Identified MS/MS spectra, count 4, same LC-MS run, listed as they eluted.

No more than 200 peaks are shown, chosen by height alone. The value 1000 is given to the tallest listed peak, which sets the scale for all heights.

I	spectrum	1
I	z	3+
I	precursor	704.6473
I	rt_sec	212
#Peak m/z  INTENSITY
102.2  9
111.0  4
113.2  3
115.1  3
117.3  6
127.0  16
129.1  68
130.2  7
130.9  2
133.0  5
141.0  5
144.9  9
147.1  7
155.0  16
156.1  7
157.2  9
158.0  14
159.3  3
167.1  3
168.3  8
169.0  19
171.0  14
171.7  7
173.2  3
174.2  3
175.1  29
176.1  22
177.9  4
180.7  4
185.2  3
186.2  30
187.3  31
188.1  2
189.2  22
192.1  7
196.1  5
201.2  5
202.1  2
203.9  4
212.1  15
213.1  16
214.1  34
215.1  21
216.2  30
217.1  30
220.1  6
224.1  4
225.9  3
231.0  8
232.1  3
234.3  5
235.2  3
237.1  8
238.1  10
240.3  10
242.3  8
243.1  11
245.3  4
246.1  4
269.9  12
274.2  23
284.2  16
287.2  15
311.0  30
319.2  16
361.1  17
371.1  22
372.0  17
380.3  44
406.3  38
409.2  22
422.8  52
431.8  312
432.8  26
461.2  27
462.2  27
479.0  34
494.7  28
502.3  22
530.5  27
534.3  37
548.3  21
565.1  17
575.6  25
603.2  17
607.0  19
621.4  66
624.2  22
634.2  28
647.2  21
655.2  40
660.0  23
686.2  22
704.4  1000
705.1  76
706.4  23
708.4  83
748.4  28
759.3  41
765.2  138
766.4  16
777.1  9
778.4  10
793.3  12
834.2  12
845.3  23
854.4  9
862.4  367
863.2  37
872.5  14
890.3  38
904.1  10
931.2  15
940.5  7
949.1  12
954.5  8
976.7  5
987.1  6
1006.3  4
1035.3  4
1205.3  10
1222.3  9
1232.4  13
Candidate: SKGDC(+57.02)QTLSEGSPGSSQSGSR [99%]
What each peak is:
862.4: y9
431.8: y9++
765.2: y8
708.4: y7
621.4: y6
380.3: b7-H2O++
759.3: b7-H2O
890.3: b8
406.3: y4
863.2: y9 isotope
534.3: y5
216.2: b2
175.1: y1
748.4: y8-NH3
548.3: b5
766.4: y8 isotope
319.2: y3
872.5: b8-H2O

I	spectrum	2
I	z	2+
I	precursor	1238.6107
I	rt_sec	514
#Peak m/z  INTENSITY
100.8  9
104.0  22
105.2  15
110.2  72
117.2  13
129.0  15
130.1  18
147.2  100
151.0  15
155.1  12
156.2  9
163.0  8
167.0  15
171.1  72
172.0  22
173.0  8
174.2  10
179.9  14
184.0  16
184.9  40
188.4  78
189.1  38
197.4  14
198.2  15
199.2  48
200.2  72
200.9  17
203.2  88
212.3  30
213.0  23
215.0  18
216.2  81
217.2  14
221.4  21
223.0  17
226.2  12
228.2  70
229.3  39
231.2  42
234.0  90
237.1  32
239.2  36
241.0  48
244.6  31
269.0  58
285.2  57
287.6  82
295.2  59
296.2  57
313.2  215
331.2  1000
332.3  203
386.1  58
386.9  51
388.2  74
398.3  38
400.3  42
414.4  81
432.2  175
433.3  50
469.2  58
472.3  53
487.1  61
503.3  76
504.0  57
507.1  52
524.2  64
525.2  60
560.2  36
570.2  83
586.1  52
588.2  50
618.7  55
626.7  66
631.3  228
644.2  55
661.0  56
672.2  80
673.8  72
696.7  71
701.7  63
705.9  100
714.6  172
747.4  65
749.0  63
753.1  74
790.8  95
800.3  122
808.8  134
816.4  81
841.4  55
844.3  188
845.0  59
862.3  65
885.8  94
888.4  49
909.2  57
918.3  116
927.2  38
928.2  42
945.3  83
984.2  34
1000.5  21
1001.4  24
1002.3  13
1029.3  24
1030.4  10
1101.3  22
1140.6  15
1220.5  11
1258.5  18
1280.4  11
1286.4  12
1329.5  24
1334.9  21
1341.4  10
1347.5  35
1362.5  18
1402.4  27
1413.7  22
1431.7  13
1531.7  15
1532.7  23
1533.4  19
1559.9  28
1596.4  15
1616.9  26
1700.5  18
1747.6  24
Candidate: VANTSSFHTTPNTSLGMVQATPSK [99%]
What each peak is:
331.2: y3
631.3: y6
313.2: y3-H2O
844.3: b8
432.2: y4
918.3: y9
147.2: y1
885.8: y17++
234.0: y2
945.3: b9
816.4: a8
216.2: y2-H2O
503.3: y5
171.1: b2
110.2: imm H
386.1: b4
285.2: b3
433.3: y4 isotope
927.2: b9-H2O
560.2: b6
1029.3: b10-NH3
1413.7: y14-NH3
104.0: imm M
1030.4: b10-NH3 isotope

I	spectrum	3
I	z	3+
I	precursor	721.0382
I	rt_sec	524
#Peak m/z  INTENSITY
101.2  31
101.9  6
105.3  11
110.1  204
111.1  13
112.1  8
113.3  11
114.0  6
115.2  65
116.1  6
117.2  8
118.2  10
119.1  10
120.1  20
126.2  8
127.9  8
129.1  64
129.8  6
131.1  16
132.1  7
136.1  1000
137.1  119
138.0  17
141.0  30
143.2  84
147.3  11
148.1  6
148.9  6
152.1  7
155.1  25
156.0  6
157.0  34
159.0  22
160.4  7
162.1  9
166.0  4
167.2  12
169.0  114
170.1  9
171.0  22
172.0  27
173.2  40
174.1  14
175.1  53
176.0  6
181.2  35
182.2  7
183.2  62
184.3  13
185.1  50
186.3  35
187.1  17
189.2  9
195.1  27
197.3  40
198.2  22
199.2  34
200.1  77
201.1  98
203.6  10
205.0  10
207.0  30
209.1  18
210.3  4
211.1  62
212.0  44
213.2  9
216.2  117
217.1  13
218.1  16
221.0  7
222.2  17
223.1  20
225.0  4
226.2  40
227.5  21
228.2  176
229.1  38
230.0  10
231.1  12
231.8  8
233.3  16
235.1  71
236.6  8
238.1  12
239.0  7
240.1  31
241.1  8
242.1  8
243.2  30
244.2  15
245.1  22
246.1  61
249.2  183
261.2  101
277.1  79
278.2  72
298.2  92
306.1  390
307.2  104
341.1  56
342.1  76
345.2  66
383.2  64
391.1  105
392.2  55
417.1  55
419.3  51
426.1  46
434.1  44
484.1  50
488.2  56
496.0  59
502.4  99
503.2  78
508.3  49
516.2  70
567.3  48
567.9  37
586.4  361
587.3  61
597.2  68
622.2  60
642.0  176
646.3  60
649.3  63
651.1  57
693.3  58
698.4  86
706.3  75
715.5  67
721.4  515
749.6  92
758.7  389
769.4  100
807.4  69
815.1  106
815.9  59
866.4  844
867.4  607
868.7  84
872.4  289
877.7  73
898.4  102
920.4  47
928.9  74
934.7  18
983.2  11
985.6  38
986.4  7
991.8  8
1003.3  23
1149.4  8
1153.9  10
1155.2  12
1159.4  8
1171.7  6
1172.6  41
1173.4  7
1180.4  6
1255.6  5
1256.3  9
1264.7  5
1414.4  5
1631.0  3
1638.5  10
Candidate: AAYLNLSQEPAHPAMALHAR [99%]
What each peak is:
136.1: imm Y
866.4: y8
867.4: y8 isotope
306.1: b3
758.7: y14++
586.4: y11++
872.4: y16++
110.1: imm H
228.2: y2-H2O
642.0: y12-H2O++
815.1: y15++
769.4: y7
502.4: y9++
749.6: y14-H2O++
698.4: y6
143.2: b2
516.2: b5-NH3
115.2: a2
383.2: y3
246.1: y2
646.3: b6
651.1: y12++
175.1: y1
419.3: b4
567.3: y5

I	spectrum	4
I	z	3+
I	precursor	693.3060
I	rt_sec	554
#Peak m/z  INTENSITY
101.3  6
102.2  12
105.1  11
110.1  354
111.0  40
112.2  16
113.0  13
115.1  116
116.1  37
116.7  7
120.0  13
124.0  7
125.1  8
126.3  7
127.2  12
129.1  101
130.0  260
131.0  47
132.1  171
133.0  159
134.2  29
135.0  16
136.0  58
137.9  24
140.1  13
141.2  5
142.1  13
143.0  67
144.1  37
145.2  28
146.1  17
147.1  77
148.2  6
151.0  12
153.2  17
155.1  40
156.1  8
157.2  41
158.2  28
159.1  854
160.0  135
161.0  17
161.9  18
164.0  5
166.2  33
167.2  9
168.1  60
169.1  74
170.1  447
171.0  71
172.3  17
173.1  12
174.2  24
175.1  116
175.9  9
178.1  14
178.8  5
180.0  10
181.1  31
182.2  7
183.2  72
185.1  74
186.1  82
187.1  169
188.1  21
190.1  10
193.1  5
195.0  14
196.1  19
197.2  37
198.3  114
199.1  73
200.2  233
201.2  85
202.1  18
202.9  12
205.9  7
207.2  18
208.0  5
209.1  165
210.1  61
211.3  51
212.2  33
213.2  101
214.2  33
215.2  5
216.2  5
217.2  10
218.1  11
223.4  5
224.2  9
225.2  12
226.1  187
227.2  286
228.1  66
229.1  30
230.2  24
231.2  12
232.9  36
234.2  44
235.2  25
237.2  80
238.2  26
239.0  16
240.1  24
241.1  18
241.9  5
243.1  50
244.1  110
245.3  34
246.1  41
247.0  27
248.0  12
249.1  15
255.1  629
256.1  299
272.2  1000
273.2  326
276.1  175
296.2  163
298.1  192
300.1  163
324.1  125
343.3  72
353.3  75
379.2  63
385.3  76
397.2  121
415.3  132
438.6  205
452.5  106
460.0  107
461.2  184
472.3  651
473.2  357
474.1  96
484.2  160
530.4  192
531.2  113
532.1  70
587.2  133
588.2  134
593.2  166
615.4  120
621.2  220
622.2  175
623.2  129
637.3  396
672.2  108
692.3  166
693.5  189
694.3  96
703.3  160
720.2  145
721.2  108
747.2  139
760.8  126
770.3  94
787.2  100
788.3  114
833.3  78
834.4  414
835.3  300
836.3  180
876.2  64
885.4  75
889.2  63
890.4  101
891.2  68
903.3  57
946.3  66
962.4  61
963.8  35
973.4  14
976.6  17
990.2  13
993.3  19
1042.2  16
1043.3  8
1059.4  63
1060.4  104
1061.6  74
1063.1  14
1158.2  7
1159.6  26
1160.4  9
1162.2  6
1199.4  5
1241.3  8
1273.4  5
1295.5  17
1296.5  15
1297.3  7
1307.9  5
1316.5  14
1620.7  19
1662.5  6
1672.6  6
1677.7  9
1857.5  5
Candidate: WLC(+57.02)YC(+57.02)HVPQSC(+57.02)DSLPR [99%]
What each peak is:
272.2: y2
159.1: imm W
472.3: y4
255.1: y2-NH3
834.4: y7
110.1: imm H
530.4: y9++
461.2: b6++
300.1: b2
747.2: y6
587.2: y5
175.1: y1
460.0: b3
385.3: y3
1059.4: y9
962.4: y8
136.0: imm Y
157.2: y1-H2O

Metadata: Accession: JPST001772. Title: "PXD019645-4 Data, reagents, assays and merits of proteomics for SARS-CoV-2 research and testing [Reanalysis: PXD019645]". Spectral libraries for DIA and PRM assays of viral proteins were also generated. Proteins were proteolysed with trypsin. The instrument was Orbitrap Fusion Lumos. Low-resolution MS/MS; allow 0.5 m/z on fragment masses.